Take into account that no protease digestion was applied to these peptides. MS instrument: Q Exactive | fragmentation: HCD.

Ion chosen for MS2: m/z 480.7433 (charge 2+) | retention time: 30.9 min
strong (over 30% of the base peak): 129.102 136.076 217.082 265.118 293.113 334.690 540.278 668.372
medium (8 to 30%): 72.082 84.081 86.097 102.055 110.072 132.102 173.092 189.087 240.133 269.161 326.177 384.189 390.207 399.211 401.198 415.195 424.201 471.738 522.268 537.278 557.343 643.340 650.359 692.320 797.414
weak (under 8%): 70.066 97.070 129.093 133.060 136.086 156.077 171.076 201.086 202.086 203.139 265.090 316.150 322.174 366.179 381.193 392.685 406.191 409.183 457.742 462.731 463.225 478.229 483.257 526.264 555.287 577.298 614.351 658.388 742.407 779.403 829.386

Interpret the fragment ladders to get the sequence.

The precursor has m/z 480.7433 and charge 2+, which gives a neutral mass of 959.472 Da.

The y series is read from the C-terminus and starts from water plus a proton (19.018):
y1 132.102: +113.084 = L/I
y2 269.161: +137.059 = H
y3 384.189: +115.028 = D
y4 483.257: +99.068 = V
y5 540.278: +57.021 = G
y6 668.372: +128.094 = K
y7 797.414: +129.042 = E
Final y -> MH+: 163.07 = Y

b ions, from the N-terminus, starting at a proton (1.007):
b2 293.113: +292.106 = possibly E + Y (order not shown)
b4 478.229: +185.116 = possibly G + K (order not shown)
b5 577.298: +99.069 = V
b6 692.320: +115.022 = D
b7 829.386: +137.066 = H
MH+ - H2O - last b ion: 113.08 = L/I

Result: YEKGVDHL, 959.471 Da (calculated). Caveat: nothing in these steps tells L from I.

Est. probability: 99%
Annotated peaks: 136.076 imm Y, 265.118 a2, 668.372 y6, 540.278 y5, 293.113 b2, 334.690 y6^2+, 86.097 imm L/I, 110.072 imm H, 269.161 y2, 797.414 y7, 415.195 b7^2+, 72.082 imm V, 471.738 precursor-H2O^2+, 390.207 y7-H2O^2+, 84.081 imm K-NH3, 326.177 y6-NH3^2+, 692.320 b6, 132.102 y1, 384.189 y3, 522.268 y5-H2O, 102.055 imm E, 399.211 y7^2+, 650.359 y6-H2O, 779.403 y7-H2O, 829.386 b7, 409.183 int. GVDH, 478.229 b4, 577.298 b5, 406.191 b7-H2O^2+, 483.257 y4, 366.179 y3-H2O